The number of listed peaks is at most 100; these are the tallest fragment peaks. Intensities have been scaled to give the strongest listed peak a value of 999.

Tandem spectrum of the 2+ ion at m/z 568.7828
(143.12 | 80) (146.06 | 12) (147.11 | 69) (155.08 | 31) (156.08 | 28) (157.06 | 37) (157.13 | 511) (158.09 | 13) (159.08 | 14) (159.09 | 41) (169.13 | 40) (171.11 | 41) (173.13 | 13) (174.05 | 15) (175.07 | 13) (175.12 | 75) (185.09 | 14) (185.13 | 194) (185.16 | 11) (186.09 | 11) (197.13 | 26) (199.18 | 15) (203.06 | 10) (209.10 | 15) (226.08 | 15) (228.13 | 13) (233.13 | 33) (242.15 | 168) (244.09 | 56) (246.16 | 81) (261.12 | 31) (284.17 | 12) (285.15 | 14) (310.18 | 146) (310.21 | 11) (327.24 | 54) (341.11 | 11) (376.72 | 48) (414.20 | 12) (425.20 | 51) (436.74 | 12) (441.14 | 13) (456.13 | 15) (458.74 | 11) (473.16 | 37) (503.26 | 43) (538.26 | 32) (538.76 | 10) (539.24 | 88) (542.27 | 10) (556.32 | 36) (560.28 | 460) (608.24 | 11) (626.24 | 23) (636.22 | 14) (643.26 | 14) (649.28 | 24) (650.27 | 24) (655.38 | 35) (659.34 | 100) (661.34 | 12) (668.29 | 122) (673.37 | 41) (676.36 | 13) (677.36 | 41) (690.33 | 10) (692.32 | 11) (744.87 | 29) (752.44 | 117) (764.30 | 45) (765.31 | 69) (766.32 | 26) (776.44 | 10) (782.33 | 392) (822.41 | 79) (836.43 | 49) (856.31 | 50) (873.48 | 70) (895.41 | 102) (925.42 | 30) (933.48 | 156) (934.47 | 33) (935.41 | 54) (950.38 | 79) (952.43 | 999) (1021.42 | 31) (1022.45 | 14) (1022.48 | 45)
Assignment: ALGLNENDYK
Confidence: 0.99
Modifications: none
Chemical formula: C49H77N13O18
Calculated mass: 1135.5510 Da
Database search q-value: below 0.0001
Taxon: Homo sapiens
Stretches of unproven order: A1-L2
Ion assignments: y1 = 147.11, y2 = 310.18, y3 = 425.20, y4 = 539.24, y5 = 668.29, y6 = 782.33, y7 = 895.41, y8 = 952.43, b2 = 185.13, b3 = 242.15, y5-H2O = 650.27, y6-NH3 = 765.31, y8-NH3 = 935.41, a2 = 157.13, internal-LG-CO = 143.12, internal-LG = 171.11, internal-NE-H2O = 226.08, internal-LN = 228.13, internal-NE = 244.09, internal-GLN = 285.15, internal-GLNE = 414.20, internal-NEND = 473.16

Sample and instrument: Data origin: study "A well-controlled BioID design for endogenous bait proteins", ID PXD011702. The sample was prepared from Homo sapiens. Experimental condition: strain: HCT116; material: cells; treatment: doxorubicin and biotin; dose: doxorubicin 1 µM; biotin 50 µM; time: 24 h; medium: McCoy's 5A with dialyzed FBS; extract: streptavidin enrichment of biotinylated proteins. Digestion: trypsin. Instrument: Q Exactive. Processing: isotope clusters collapsed and converted to charge 1; other peaks left as measured.